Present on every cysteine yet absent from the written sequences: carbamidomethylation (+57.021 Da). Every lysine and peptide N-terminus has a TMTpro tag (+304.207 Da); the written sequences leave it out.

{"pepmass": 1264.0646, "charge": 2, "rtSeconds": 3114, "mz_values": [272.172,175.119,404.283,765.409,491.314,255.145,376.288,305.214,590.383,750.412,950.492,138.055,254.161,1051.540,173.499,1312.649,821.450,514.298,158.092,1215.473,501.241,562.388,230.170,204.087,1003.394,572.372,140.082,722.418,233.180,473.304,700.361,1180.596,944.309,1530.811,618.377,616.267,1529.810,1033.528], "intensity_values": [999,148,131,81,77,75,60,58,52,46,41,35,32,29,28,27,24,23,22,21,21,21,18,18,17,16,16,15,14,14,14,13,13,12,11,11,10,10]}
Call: VSVCAETFNPDEEEDNDPR
Match confidence: near certain, 99%
Calculated monoisotopic mass: 2526.1141 Da
Precursor mass error: +0.2 ppm
Bond coverage: 13 of 18
Protein match: cAMP-dependent protein kinase type II-alpha regulatory subunit (Prkar2a, P12368)
Residues: 96-114
Organism: Rattus norvegicus
Order not fixed by the main ion series: F8-N9, P10-D11, N16-D17
Assigned peaks: y1 (175.119) | y2 (272.172) | y4 (501.241) | y5 (616.267) | y8 (1003.394) | y10 (1215.473) | b1 (404.283) | b2 (491.314) | b3 (590.383) | b4 (750.412) | b5 (821.450) | b6 (950.492) | b7 (1051.540) | b9 (1312.649) | y1-NH3 (158.092) | y2-H2O (254.161) | y2-NH3 (255.145) | b2-H2O (473.304) | b3-H2O (572.372) | b7-H2O (1033.528) | b8-H2O (1180.596) | a1 (376.288) | a3 (562.388) | a4 (722.418) | tag ion (305.214)

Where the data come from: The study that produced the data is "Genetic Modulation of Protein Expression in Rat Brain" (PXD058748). organism=Rattus norvegicus. The sample: material: whole brain. The peptides come from proteins digested with trypsin. Mass spectrometer Orbitrap Fusion, fragmentation HCD.